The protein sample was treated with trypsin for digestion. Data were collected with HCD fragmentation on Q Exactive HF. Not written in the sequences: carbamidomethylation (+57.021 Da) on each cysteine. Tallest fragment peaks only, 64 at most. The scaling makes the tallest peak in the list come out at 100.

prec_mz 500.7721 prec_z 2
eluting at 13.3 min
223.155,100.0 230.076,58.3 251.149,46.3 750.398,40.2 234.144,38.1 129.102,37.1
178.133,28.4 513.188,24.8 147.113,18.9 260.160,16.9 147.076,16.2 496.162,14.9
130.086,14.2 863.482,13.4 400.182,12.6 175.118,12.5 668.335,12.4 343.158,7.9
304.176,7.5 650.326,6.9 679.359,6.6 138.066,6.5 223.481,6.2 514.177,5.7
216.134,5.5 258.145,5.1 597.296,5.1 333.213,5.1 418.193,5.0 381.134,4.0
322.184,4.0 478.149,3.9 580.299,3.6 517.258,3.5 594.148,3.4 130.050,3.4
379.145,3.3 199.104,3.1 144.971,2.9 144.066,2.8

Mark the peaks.
147.113 y1
234.144 y2
333.213 y3
679.359 y7
750.398 y8
863.482 y9
251.149 b2
322.184 b3
597.296 b6
668.335 b7
129.102 y1-H2O
130.086 y1-NH3
216.134 y2-H2O
304.176 b3-H2O
650.326 b7-H2O
223.155 a2
258.145 SAV internal

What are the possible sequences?
HIATSSAVSK, probability 0.99